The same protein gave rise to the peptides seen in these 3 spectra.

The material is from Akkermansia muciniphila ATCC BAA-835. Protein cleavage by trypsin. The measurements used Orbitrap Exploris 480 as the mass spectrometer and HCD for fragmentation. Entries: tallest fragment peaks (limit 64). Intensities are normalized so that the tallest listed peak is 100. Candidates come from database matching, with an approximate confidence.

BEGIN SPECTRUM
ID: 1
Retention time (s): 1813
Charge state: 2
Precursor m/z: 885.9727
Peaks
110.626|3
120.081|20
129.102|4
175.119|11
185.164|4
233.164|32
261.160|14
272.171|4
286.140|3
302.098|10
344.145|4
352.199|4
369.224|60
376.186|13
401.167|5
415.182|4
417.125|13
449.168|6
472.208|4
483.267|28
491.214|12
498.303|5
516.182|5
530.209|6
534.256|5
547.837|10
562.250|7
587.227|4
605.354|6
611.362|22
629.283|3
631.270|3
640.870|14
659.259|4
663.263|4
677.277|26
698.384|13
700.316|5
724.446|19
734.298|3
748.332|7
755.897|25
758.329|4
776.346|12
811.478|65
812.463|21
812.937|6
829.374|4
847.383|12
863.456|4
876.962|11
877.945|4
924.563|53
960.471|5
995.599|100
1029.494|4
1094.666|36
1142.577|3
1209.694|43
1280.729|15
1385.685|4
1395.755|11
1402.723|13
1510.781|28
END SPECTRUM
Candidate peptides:
- FLDDADVALSLKNPPR - high
Labelled peaks:
m/z 120.081: Imm-F
m/z 175.119: y1
m/z 233.164: a2
m/z 261.160: b2
m/z 272.171: y2
m/z 286.140: internal ADV
m/z 302.098: internal DDA
m/z 344.145: internal LDD
m/z 352.199: y3-NH3
m/z 369.224: y3
m/z 376.186: b3
m/z 401.167: internal DADV
m/z 415.182: internal LDDA
m/z 417.125: internal DDAD
m/z 483.267: y4
m/z 491.214: b4
m/z 498.303: y9++
m/z 534.256: a5
m/z 547.837: y10++
m/z 562.250: b5
m/z 605.354: y11++
m/z 611.362: y5
m/z 640.870: y12++
m/z 677.277: b6
m/z 698.384: y13++
m/z 724.446: y6
m/z 755.897: y14++
m/z 758.329: b7-H2O
m/z 776.346: b7
m/z 811.478: y7
m/z 829.374: b8-H2O
m/z 847.383: b8
m/z 876.962: parent-H2O++
m/z 924.563: y8
m/z 960.471: b9
m/z 995.599: y9
m/z 1029.494: b10-H2O
m/z 1094.666: y10
m/z 1142.577: b11-H2O
m/z 1209.694: y11
m/z 1280.729: y12
m/z 1385.685: b13-NH3
m/z 1395.755: y13
m/z 1402.723: b13
m/z 1510.781: y14

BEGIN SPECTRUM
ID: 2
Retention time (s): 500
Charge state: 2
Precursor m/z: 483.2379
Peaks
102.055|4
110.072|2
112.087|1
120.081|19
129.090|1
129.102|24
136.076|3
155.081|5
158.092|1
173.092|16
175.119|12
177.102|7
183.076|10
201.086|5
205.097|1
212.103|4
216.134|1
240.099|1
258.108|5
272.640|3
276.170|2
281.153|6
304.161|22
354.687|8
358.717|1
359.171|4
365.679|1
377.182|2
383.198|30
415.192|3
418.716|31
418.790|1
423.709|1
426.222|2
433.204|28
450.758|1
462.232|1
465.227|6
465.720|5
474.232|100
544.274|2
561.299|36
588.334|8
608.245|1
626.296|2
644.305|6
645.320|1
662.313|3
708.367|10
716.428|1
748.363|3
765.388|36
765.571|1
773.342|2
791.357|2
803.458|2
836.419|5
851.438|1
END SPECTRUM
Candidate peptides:
- EAGFKEER - high
Labelled peaks:
m/z 102.055: a1
m/z 112.087: Imm-R-NH3
m/z 120.081: Imm-F
m/z 158.092: y1-NH3
m/z 173.092: a2
m/z 175.119: y1
m/z 177.102: internal GF-CO
m/z 183.076: b2-H2O
m/z 201.086: b2
m/z 205.097: internal GF
m/z 240.099: b3-H2O
m/z 258.108: b3
m/z 272.640: y4-NH3++
m/z 276.170: internal FK
m/z 281.153: y4++
m/z 304.161: y2
m/z 354.687: y5++
m/z 383.198: y6++
m/z 415.192: y3-H2O
m/z 418.716: y7++
m/z 433.204: y3
m/z 462.232: internal GFKE
m/z 474.232: parent-H2O++
m/z 544.274: y4-NH3
m/z 561.299: y4
m/z 644.305: b6-H2O
m/z 662.313: b6
m/z 708.367: y5
m/z 748.363: y6-NH3
m/z 765.388: y6
m/z 773.342: b7-H2O
m/z 791.357: b7
m/z 836.419: y7

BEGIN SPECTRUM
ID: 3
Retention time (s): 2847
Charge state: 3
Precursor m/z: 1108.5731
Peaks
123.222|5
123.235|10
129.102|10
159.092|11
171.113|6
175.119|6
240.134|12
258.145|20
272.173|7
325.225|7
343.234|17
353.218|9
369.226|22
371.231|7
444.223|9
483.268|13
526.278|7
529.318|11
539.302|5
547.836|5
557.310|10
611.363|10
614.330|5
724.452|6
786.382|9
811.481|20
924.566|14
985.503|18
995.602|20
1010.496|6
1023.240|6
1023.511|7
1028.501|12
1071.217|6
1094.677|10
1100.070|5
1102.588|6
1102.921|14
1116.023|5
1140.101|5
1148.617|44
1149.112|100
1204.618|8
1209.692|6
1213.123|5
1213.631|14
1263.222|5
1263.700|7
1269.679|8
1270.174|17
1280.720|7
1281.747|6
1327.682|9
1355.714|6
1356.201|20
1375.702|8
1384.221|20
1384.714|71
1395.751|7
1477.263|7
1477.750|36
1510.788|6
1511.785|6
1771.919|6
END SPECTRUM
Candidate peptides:
- IGSLWGGDLEPGGWKFLDDADVALSLKNPPR - high
Labelled peaks:
m/z 159.092: Imm-W
m/z 171.113: b2
m/z 175.119: y1
m/z 240.134: b3-H2O
m/z 258.145: b3
m/z 272.173: y2
m/z 343.234: a4
m/z 353.218: b4-H2O
m/z 369.226: y3
m/z 371.231: b4
m/z 444.223: internal GSLW
m/z 483.268: y4
m/z 526.278: internal PGGWK
m/z 529.318: a5
m/z 539.302: b5-H2O
m/z 547.836: y10++
m/z 557.310: b5
m/z 611.363: y5
m/z 614.330: b6
m/z 724.452: y6
m/z 786.382: b8
m/z 811.481: y7
m/z 924.566: y8
m/z 995.602: y9
m/z 1010.496: b10-H2O
m/z 1028.501: b10
m/z 1094.677: y10
m/z 1100.070: y20++
m/z 1102.588: parent-H2O+++
m/z 1102.921: parent-H2O+++ M+1
m/z 1140.101: y21-NH3++
m/z 1148.617: y21++
m/z 1149.112: y21++ M+1
m/z 1204.618: y22-NH3++
m/z 1209.692: y11
m/z 1213.123: y22++
m/z 1213.631: y22++ M+1
m/z 1263.700: y12-NH3
m/z 1269.679: y23++
m/z 1270.174: y23++ M+1
m/z 1280.720: y12
m/z 1355.714: y25++
m/z 1375.702: y26-NH3++
m/z 1384.221: y26++
m/z 1395.751: y13
m/z 1477.263: y27++
m/z 1510.788: y14
m/z 1511.785: y14 M+1

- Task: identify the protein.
  Pseudouridine synthase (Amuc_0242, B2UMD6).

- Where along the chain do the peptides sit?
  IGSLWGGDLEPGGWKFLDDADVALSLKNPPR (215-245), FLDDADVALSLKNPPR (230-245), EAGFKEER (348-355).

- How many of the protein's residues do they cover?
  The sequence coverage is 39 of 467 residues, equal to 8%.